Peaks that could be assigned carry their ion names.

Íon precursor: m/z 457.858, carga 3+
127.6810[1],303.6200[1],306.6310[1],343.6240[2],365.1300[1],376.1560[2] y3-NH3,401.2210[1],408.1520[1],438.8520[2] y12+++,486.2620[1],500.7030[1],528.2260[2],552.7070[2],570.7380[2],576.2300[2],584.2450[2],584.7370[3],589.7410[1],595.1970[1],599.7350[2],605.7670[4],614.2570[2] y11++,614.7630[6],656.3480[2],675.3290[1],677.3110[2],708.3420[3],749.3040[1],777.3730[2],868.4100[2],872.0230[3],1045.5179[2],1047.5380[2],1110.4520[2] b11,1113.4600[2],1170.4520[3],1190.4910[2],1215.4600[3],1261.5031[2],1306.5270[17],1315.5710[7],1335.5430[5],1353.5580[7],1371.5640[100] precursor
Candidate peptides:
#1 GSMPAYSGNNMDK (60%)
#2 another sequence or form (40%)
Measured neutral mass: 1370.552 Da

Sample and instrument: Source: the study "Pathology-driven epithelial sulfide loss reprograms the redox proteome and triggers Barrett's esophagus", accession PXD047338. The sample was obtained from Homo sapiens. Sample details: material: esophageal biopsy. Proteins were proteolysed with trypsin. MS instrument: timsTOF Pro 2.